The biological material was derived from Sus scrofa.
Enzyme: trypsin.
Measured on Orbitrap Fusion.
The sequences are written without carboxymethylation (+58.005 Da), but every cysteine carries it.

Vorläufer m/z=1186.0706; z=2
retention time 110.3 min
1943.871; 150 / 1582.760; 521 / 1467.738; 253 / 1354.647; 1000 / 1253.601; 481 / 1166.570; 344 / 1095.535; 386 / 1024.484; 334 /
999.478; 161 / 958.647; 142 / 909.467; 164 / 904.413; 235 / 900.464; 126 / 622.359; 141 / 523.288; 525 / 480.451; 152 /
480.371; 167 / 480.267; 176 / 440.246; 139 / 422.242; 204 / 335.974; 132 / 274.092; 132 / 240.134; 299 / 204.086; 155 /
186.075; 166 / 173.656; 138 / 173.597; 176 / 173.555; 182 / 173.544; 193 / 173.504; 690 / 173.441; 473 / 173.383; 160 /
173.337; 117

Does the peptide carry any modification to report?
No, there is none to report.

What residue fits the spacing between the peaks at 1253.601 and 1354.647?
The difference is 101.046, which corresponds to threonine (T), residue mass 101.048.

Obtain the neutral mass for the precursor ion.
2370.127 Da [(m/z − 1.00728) × 2].

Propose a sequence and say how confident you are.
GSLLGCSIDITSAADSEAVTFQK (near certain, 99%)

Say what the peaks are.
422.242 y3 +FQK; 523.288 y4 +T; 622.359 y5 +V; 909.467 y8 +SEA; 1024.484 y9 +D; 1095.535 y10 +A; 1166.570 y11 +A; 1253.601 y12 +S; 1354.647 y13 +T; 1467.738 y14 +I; 1582.760 y15 +D; 1943.871 y18 +CSI; 904.413 b9; 240.134 b3-H2O; 999.478 b10-H2O

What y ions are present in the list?
y3, y4, y5, y8, y9, y10, y11, y12, y13, y14, y15 and y18.

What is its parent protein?
Calpain-2 catalytic subunit (A0A8D1V4E1), residues 424 to 446 (other genes whose proteins hold it: 11).